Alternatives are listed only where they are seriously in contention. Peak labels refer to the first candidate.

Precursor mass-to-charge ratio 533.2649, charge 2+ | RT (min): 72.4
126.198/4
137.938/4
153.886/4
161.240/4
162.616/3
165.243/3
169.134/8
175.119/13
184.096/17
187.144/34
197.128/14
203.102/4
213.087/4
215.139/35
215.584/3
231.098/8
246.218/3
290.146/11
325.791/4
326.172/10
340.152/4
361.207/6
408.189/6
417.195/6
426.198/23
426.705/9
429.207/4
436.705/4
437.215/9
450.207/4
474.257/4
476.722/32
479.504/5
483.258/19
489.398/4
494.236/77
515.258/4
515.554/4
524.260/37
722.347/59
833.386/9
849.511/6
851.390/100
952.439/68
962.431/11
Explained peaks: 175.119 (y1 +R), 290.146 (y2 +D), 437.215 (y3 +F), 494.236 (y4 +G), 722.347 (y5 +K[+100.0160]), 851.390 (y6 +E), 426.198 (y6(2+)), 952.439 (y7 +T), 476.722 (y7(2+)), 215.139 (b2 +LT), 833.386 (y6-H2O), 417.195 (y6-H2O(2+)), 197.128 (b2-H2O), 326.172 (b3-H2O), 187.144 (a2), 524.260 (precursor-H2O(2+)), 203.102 (int. TE-CO), 213.087 (int. TE-H2O), 231.098 (int. TE)
Top hit: LTEK[+100.0160]GFDR
How sure: very strong, 99%
PTMs: succinylation on K4 | Formula: C46H72N12O17 | Theoretical neutral mass: 1064.5138 Da | Error: +1.3 ppm | Backbone bonds with an ion: 7 of 7 | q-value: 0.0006 | From protein: Acetyl-CoA hydrolase (ACH1, P32316) | Residues: 327-334 | Stretches of unproven order: none

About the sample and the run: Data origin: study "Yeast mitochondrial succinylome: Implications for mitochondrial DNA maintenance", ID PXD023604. Biological source: Saccharomyces cerevisiae. Sample details: material: mitochondria (mitoplasts); genotype: wild type; extract: anti-succinyllysine enrichment. Digested with trypsin. Spectra were recorded on LTQ Orbitrap Elite using HCD fragmentation.